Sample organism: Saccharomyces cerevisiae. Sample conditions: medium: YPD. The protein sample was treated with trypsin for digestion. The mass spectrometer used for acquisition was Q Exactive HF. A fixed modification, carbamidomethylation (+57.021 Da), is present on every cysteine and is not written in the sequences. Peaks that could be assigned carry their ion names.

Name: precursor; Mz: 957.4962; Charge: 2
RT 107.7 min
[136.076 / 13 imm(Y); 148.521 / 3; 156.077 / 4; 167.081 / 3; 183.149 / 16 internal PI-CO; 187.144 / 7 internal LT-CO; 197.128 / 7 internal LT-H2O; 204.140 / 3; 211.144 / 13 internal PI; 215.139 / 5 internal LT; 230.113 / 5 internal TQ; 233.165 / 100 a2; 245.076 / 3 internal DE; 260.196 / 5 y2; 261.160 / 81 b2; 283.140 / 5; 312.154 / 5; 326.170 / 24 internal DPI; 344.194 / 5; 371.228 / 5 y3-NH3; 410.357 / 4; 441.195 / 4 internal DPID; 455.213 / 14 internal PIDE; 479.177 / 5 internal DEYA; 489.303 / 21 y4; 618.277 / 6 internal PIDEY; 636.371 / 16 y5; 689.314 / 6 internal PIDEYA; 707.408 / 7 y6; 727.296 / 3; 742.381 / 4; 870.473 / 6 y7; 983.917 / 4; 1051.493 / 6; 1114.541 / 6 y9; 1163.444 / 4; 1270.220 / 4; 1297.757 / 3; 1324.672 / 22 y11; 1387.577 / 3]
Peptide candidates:
- LFLTDPIDEYAFTQLK: 99%
PTMs: none; Formula: C91H136N18O27; Precursor error: -2.3 ppm; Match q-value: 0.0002; Neutral mass: 1912.978 Da; Peptide ends: one end was not made by the enzyme; Residues whose order the peaks leave open: L1-F2, L3-D5, P6-I7, D8-E9, T13-Q14, L15-K16